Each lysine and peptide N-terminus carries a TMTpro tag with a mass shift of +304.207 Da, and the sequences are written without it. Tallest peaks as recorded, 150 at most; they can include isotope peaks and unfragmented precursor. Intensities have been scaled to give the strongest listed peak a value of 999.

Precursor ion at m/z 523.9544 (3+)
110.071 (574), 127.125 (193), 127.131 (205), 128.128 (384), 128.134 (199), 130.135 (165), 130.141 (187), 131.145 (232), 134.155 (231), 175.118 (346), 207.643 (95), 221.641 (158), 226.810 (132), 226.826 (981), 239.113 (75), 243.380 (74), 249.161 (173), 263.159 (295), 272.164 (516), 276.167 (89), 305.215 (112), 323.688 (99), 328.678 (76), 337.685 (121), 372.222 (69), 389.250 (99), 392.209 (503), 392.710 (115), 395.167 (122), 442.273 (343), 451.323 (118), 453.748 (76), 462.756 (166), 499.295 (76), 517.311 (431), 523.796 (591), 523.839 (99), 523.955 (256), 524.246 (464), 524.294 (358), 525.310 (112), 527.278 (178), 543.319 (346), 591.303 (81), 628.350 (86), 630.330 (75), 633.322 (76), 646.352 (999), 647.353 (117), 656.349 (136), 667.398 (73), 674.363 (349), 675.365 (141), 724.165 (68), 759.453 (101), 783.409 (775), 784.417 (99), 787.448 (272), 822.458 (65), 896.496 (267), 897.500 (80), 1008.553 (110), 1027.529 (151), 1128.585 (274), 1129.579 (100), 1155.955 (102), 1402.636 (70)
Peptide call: HTMIHEQITR (99%)
Calculated mass: 1568.8418 Da
Bond coverage: 9 of 9
Measured neutral mass: 1568.841 Da
Annotated peaks:
y5	646.352
y6	783.409
imm(H)	110.071
b2²⁺	272.164
y6²⁺	392.209
y4	517.311
tag reporter	128.128
b3	674.363
y1	175.118
b2	543.319
b1	442.273
b2-H2O²⁺	263.159
y9	1128.585
b4	787.448
y7	896.496
parent³⁺	523.955
tag reporter	131.145
tag reporter	134.155
tag reporter	127.131
tag reporter	128.134
tag reporter	127.125
tag reporter	130.141
b6²⁺	527.278
b5²⁺	462.756
tag reporter	130.135
b1²⁺	221.641
y8	1027.529
b3+i	675.365
b3-H2O	656.349
int. HEQ	395.167
b3²⁺	337.685
y5+i	647.353
y6²⁺+i	392.710
intact tag	305.215
a4	759.453
y9+i	1129.579
y3	389.250
y6+i	784.417
y2	276.167
b7²⁺	591.303
y7+i	897.500
b5-H2O²⁺	453.748
y4-H2O	499.295
b3-H2O²⁺	328.678
y3-NH3	372.222

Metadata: Digestion was done with trypsin. MS used: Orbitrap Fusion Lumos.